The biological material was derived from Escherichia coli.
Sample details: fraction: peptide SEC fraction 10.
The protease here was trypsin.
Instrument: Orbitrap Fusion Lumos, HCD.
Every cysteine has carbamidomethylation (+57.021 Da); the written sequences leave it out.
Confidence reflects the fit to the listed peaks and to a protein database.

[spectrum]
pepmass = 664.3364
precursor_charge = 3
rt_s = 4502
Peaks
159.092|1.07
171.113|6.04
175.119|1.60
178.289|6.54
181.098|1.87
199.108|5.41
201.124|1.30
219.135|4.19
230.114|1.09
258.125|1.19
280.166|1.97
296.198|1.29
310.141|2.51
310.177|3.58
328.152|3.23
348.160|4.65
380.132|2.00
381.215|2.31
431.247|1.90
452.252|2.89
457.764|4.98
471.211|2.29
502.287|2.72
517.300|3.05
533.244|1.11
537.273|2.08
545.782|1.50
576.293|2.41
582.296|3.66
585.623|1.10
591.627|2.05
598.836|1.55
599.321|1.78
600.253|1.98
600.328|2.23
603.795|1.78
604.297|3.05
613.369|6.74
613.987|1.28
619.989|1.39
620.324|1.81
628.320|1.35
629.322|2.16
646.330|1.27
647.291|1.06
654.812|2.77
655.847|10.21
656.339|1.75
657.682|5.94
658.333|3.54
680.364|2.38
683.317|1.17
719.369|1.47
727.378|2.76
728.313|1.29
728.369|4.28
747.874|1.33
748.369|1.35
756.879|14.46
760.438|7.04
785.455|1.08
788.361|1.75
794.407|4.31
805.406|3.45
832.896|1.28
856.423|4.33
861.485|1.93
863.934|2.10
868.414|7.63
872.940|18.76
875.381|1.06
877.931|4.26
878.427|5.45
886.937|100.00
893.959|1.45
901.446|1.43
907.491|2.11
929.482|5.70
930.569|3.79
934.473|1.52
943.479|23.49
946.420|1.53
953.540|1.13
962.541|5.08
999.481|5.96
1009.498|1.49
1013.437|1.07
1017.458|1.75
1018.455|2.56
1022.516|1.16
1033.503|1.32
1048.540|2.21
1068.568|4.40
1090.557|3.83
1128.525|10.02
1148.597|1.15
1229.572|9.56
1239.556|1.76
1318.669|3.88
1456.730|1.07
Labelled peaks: 219.135 y2 | 788.361 y7 | 901.446 y8 | 613.369 b5 | 760.438 b6 | 861.485 b7 | 431.247 b7++ | 1090.557 b9 | 545.782 b9++ | 1318.669 b11 | 728.369 b12++ | 756.879 b13++ | 805.406 b14++ | 886.937 b15++ | 943.479 b16++ | 201.124 y2-H2O | 537.273 b9-NH3++ | 719.369 b12-H2O++ | 747.874 b13-H2O++ | 748.369 b13-NH3++ | 877.931 b15-H2O++ | 878.427 b15-NH3++ | 934.473 b16-H2O++ | 658.333 parent-H2O+++
Best hit: RIETLFTNDLDHGPYIS, 99%
Calculated mass: 1989.9796 Da; Error: +3.9 ppm; Intensity explained: 47%; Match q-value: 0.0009; Source protein: DNA-directed RNA polymerase subunit beta (rpoB, P0A8V4); Residues: 332-348; Observed mass: 1989.987 Da; Specificity: one end was not made by the enzyme